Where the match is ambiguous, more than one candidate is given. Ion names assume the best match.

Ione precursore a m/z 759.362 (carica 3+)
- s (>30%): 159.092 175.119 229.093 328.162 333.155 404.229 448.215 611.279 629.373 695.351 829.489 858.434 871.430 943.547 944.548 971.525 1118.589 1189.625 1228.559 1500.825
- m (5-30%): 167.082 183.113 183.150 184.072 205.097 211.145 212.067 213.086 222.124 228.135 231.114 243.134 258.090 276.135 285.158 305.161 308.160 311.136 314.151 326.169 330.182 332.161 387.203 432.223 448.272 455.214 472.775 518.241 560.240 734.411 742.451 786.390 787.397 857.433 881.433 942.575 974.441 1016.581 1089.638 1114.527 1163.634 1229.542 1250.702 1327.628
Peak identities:
ion	m/z
y1	175.12
y4	448.22
y5	611.28
y7	871.43
y10	1228.56
y11	1327.63
b3	276.14
b4	333.16
b5	432.22
a4	305.16
a5	404.23
PSF-H2O internal	314.15
VNN internal	328.16
PSF internal	332.16
PSFW internal	518.24
imm W	159.09
Best match: GAFGVPSFWVNNELFYGTDR, 0.99
Modified residues: none | Backbone bonds with an ion: 9 of 19 | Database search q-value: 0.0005 | Protein: C2H2-type domain-containing protein (NEMVEDRAFT_v1g243590, A7S8K4) | Residues: 313-332 | Species: Nematostella vectensis | Observed mass: 2275.064 Da

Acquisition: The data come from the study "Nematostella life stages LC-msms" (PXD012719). Origin (species): Nematostella vectensis. The protease used was trypsin. Measurements were performed with Q Exactive as the instrument. Charge deconvolution was applied to those fragments whose charge was readable.